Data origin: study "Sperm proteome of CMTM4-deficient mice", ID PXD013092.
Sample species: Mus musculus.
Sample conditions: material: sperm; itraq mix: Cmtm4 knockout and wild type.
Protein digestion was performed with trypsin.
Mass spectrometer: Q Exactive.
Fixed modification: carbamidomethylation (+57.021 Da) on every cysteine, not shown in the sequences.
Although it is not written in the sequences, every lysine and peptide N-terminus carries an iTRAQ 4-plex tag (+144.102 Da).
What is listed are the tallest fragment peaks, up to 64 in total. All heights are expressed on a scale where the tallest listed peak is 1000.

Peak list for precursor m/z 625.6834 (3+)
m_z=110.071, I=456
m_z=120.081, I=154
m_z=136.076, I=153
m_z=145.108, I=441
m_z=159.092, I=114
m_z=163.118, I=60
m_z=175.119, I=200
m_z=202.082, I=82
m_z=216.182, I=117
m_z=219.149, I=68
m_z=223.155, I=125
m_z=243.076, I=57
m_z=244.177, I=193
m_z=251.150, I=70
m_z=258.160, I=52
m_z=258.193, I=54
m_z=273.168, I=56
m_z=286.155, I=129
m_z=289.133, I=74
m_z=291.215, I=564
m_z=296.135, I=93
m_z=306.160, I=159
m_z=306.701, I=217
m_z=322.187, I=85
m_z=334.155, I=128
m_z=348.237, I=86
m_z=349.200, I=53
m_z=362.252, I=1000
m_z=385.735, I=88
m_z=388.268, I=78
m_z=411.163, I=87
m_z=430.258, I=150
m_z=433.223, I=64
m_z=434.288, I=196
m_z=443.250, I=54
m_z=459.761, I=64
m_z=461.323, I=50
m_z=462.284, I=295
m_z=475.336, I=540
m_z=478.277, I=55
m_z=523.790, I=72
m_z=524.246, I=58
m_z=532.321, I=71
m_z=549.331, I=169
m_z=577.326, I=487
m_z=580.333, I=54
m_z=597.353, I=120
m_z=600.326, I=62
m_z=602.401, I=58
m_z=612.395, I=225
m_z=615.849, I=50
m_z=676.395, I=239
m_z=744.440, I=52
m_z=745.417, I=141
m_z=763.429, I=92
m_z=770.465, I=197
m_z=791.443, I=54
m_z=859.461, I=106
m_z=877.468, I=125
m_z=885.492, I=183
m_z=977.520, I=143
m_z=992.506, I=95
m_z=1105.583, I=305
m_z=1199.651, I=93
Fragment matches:
291.215	y1
362.252	y2
475.336	y3
612.395	y4
306.701	y4(2+)
770.465	y6
385.735	y6(2+)
885.492	y7
443.250	y7(2+)
1199.651	y10
600.326	y10(2+)
244.177	b1
430.258	b2
577.326	b3
676.395	b4
763.429	b5
877.468	b6
1105.583	b8
745.417	b5-H2O
859.461	b6-H2O
216.182	a1
549.331	a3
202.082	internal SN
223.155	internal HI-CO
251.150	internal HI
296.135	internal GTH
306.160	internal WF-CO
322.187	internal HIA
334.155	internal WF
411.163	internal DGTH
433.223	internal WFV
110.071	imm(H)
120.081	imm(F)
159.092	imm(W)
145.108	whole tag
Best hit: VWFVSNIDGTHIAK
ID confidence: 0.99
Close rivals: n/a
Chemical formula: C82[13C]6H135N21[15N]2O22
Calculated monoisotopic mass: 1874.0294 Da
Observed mass: 1874.028 Da